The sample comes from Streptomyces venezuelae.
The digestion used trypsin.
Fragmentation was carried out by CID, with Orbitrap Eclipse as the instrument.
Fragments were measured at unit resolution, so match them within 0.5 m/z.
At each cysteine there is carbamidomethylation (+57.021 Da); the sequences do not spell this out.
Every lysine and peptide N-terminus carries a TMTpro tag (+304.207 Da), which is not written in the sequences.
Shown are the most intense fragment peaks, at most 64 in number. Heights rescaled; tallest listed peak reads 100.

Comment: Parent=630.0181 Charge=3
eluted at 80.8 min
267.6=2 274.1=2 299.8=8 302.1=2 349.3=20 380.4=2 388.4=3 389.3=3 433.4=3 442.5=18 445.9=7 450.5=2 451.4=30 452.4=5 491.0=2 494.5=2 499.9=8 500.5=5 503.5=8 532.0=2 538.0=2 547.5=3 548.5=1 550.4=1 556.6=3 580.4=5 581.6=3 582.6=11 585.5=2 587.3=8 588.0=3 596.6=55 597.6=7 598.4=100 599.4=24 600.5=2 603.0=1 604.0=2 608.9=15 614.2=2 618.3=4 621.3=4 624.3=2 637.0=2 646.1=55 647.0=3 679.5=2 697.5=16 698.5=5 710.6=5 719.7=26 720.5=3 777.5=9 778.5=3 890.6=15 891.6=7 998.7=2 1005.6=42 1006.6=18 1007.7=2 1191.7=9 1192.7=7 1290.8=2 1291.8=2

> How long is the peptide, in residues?
Number of residues: 10.

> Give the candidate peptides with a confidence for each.
IETEIDWVM(+15.99)K
ID confidence: 99%
Could also be: none

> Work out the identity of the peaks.
y1 +K = 451.4, y2 +M(+15.99) = 598.4, y2++ = 299.8, y3 +V = 697.5, y3++ = 349.3, y4++ +W = 442.5, y5 +D = 998.7, y5++ = 499.9, y6++ +I = 556.6, b2 +IE = 547.5, b4 +TE = 777.5, b5 +I = 890.6, b5++ = 445.9, b6 +D = 1005.6, b6++ = 503.5, b7 +W = 1191.7, b7++ = 596.6, b8 +V = 1290.8, b8++ = 646.1, b9++ +M(+15.99) = 719.7, y1-H2O = 433.4, y2-H2O = 580.4, b6-H2O++ = 494.5, y1 isotope = 452.4, b2 isotope = 548.5, y2 isotope = 599.4, y3 isotope = 698.5, b4 isotope = 778.5, b5 isotope = 891.6, b6 isotope = 1006.6, b7 isotope = 1192.7, b8 isotope = 1291.8

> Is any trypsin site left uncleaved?
Missed sites: 0.